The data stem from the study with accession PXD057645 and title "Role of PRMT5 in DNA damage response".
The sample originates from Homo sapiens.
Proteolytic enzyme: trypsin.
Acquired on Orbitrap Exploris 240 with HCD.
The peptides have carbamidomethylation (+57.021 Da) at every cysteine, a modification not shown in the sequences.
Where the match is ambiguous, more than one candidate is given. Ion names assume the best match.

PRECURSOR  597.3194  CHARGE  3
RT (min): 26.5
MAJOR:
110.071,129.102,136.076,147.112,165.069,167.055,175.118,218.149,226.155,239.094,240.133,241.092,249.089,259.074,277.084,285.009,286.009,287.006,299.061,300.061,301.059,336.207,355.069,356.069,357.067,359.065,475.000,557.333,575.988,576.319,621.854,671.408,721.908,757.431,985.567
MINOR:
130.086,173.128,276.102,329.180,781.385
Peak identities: {"y1": 147.112, "y2": 218.149, "y6": 671.408, "y6++": 336.207, "y10": 985.567, "y11++": 557.333, "y12++": 621.854, "y14++": 721.908, "y15++": 757.431, "b2": 276.102, "y1-H2O": 129.102, "y1-NH3": 130.086, "y3-H2O": 329.180, "b2-NH3": 259.074}
Sequence: M(+15.99)QASIEKGGSLPKVEAK picked at isotope +1
How sure: favoured, 80%
Runners-up: M(+15.99)Q(+0.98)ASIEKGGSLPKVEAK, outside chance, 10%
From protein: Nucleophosmin (NPM1, P06748)
Location: 251-267
Taxon: Homo sapiens
Neutral mass: 1788.936 Da (M+1 peak)